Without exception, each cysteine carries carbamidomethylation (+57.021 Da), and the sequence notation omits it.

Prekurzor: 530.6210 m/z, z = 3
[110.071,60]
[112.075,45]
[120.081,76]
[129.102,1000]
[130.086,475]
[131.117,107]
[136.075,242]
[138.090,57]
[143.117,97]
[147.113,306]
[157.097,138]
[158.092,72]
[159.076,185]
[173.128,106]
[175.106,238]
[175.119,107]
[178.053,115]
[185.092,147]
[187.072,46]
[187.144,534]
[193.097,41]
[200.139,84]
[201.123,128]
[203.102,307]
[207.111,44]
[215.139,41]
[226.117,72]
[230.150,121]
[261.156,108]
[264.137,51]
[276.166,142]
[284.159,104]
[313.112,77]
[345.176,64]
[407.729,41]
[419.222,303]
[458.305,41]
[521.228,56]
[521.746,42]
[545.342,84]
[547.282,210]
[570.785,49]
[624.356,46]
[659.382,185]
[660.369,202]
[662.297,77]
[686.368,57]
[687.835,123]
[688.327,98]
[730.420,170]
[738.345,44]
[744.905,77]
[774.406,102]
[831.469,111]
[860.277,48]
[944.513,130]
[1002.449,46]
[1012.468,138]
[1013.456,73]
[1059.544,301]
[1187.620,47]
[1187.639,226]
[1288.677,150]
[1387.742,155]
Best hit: TTVTKDGLNLQGTNK (high)
Modifications: none | Elemental formula: C66H116N20O25 | Calculated monoisotopic mass: 1588.8420 Da | Precursor error: -0.6 ppm | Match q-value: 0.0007 | Protein: YceI-like domain-containing protein (SAMN05444388_101123, A0A1M5FVS6) | Precursor neutral mass: 1588.841 Da
Fragment matches:
[110.071,60] [?]
[112.075,45] [?]
[120.081,76] [?]
[129.102,1000] [y1-H2O]
[130.086,475] [y1-NH3]
[131.117,107] [?]
[136.075,242] [?]
[138.090,57] [?]
[143.117,97] [?]
[147.113,306] [y1]
[157.097,138] [?]
[158.092,72] [?]
[159.076,185] [internal GT]
[173.128,106] [internal TV-CO]
[175.106,238] [a2]
[175.119,107] [?]
[178.053,115] [?]
[185.092,147] [b2-H2O]
[187.072,46] [?]
[187.144,534] [?]
[193.097,41] [?]
[200.139,84] [?]
[201.123,128] [internal TV]
[203.102,307] [b2]
[207.111,44] [?]
[215.139,41] [?]
[226.117,72] [?]
[230.150,121] [internal TK]
[261.156,108] [y2]
[264.137,51] [?]
[276.166,142] [?]
[284.159,104] [b3-H2O]
[313.112,77] [?]
[345.176,64] [y3-NH3]
[407.729,41] [?]
[419.222,303] [y4]
[458.305,41] [?]
[521.228,56] [?]
[521.746,42] [?]
[545.342,84] [?]
[547.282,210] [y5]
[570.785,49] [?]
[624.356,46] [?]
[659.382,185] [?]
[660.369,202] [y6]
[662.297,77] [?]
[686.368,57] [?]
[687.835,123] [?]
[688.327,98] [?]
[730.420,170] [?]
[738.345,44] [?]
[744.905,77] [y14++]
[774.406,102] [y7]
[831.469,111] [?]
[860.277,48] [?]
[944.513,130] [y9]
[1002.449,46] [?]
[1012.468,138] [?]
[1013.456,73] [?]
[1059.544,301] [y10]
[1187.620,47] [?]
[1187.639,226] [y11]
[1288.677,150] [y12]
[1387.742,155] [y13]

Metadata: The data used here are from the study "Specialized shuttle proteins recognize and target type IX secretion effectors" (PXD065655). In terms of species, the sample is from Flavobacterium johnsoniae. Sample details: strain: CJ1827 (streptomycin-resistant derivative of ATCC 17061); material: cell lysate; medium: Casitone Yeast Extract (CYE); extract: anti-GFP co-immunoprecipitation after DSSO cross-linking. Proteolysis was carried out with trypsin. Spectra were acquired on Q Exactive Plus. Fragment peaks have been charge-reduced to 1+ wherever their charge could be determined.